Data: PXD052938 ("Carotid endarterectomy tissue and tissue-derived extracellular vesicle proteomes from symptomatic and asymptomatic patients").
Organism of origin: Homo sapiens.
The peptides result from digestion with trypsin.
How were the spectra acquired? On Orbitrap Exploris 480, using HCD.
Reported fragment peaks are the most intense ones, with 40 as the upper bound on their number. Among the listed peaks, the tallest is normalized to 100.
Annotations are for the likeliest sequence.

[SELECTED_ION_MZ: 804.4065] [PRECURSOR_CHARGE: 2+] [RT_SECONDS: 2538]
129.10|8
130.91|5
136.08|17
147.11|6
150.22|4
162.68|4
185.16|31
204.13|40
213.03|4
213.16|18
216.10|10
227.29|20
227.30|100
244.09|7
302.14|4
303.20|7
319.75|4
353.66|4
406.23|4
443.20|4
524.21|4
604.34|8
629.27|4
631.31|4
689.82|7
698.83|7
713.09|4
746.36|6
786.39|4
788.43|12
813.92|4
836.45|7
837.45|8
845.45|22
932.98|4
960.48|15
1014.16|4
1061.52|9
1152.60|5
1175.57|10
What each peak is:
147.11 → y1 +K
204.13 → y2 +G
303.20 → y3 +V
604.34 → y6 +GPF
788.43 → y8 +PS
845.45 → y9 +G
960.48 → y10 +D
1061.52 → y11 +T
1175.57 → y12 +N
213.16 → b2 +VI
129.10 → y1-H2O
689.82 → y14-NH3(2+)
746.36 → y15-NH3(2+)
631.31 → b6-NH3
185.16 → a2
216.10 → int(NT)
136.08 → immonium Y
Best candidate: VIYGNTDGPSGPFVGK
Match probability: 99%
Alternative assignments: none close
Formula: C73H110N18O23
Bonds covered: 10 of 15
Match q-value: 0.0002
Source protein: Sushi domain-containing protein 5 (SUSD5, O60279)
Order taken from the database: V1-I2, Y3-G4, P9-S10, G11-F13